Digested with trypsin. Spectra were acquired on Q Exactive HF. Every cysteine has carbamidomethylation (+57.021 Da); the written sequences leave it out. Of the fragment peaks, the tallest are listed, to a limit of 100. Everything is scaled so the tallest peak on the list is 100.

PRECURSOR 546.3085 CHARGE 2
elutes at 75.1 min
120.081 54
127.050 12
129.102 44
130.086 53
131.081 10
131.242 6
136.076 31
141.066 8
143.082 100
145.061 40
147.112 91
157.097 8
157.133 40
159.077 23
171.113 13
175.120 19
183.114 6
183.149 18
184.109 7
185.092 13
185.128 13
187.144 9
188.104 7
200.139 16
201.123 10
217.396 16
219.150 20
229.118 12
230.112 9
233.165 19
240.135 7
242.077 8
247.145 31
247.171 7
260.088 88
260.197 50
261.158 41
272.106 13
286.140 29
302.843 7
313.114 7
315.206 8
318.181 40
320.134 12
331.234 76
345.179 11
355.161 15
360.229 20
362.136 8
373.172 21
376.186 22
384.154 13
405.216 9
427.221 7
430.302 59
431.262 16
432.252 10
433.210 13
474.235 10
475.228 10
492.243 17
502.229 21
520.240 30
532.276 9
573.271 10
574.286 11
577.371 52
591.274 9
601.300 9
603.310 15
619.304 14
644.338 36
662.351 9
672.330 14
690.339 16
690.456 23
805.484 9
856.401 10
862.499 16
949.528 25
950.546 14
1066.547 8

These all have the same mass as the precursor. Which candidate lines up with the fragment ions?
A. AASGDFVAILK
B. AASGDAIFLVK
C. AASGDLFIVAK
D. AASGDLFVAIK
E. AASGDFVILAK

Chosen: D (AASGDLFVAIK). Matched b and y ions: 8 for A, 7 for B, 9 for C, 11 for D and 8 for E.

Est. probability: 0.99
Labelled peaks: 143.082 = b2, 147.112 = y1, 260.088 = int SGD, 331.234 = y3, 430.302 = y4, 120.081 = Imm-F, 130.086 = y1-NH3, 577.371 = y5, 260.197 = y2, 129.102 = y1-H2O, 318.181 = int FVA, 286.140 = int GDL, 949.528 = y9, 690.456 = y6, 376.186 = int DLF, 373.172 = int SGDL, 360.229 = int LFV, 862.499 = y8, 431.262 = int LFVA, 433.210 = int GDLF, 384.154 = b5-H2O, 230.112 = b3, 805.484 = y7, 242.077 = int SGD-H2O